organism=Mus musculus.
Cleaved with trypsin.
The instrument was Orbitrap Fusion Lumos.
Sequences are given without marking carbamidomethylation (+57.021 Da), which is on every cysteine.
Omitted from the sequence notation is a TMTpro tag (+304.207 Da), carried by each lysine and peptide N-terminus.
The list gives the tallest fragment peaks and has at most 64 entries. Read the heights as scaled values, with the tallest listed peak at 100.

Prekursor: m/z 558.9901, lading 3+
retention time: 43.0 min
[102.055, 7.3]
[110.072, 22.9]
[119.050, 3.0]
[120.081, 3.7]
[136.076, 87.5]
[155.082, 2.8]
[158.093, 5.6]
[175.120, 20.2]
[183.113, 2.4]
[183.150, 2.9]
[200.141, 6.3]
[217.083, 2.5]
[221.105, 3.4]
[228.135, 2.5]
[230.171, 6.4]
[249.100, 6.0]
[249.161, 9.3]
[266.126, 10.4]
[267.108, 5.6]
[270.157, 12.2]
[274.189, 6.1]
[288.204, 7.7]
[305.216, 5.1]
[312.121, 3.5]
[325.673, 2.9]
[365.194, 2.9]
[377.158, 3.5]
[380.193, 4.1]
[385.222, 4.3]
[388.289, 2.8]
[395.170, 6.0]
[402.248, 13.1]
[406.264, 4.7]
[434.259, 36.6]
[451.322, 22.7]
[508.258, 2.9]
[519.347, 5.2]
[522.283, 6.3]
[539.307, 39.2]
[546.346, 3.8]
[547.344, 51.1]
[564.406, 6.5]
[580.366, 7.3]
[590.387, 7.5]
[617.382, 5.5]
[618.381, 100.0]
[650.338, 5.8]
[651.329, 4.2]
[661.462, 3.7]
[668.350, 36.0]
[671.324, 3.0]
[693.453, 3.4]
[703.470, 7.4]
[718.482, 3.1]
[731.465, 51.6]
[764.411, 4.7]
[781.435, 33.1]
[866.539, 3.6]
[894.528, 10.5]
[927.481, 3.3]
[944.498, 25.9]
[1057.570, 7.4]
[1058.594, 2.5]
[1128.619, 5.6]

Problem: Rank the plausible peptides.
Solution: ELALYLEHQVR (99%)

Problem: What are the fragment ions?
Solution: 102.055 imm(E); 110.072 imm(H); 136.076 imm(Y); 158.093 y1-17; 175.120 y1; 200.141 int QV-28; 228.135 int QV; 249.100 int EH-18; 266.126 int HQ; 267.108 int EH; 270.157 y4^2+; 274.189 y2; 305.216 intact tag; 325.673 y5-18^2+; 365.194 int HQV; 377.158 int EHQ-18; 380.193 int LEH; 385.222 y3-17; 395.170 int EHQ; 402.248 y3; 406.264 a1; 434.259 b1; 519.347 a2; 522.283 y4-17; 539.307 y4; 547.344 b2; 590.387 a3; 618.381 b3; 650.338 y5-18; 651.329 y5-17; 668.350 y5; 703.470 a4; 731.465 b4; 764.411 y6-17; 781.435 y6; 866.539 a5; 894.528 b5; 944.498 y7; 1128.619 y9

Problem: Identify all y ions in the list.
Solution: y1, y2, y3, y4, y5, y6, y7 and y9.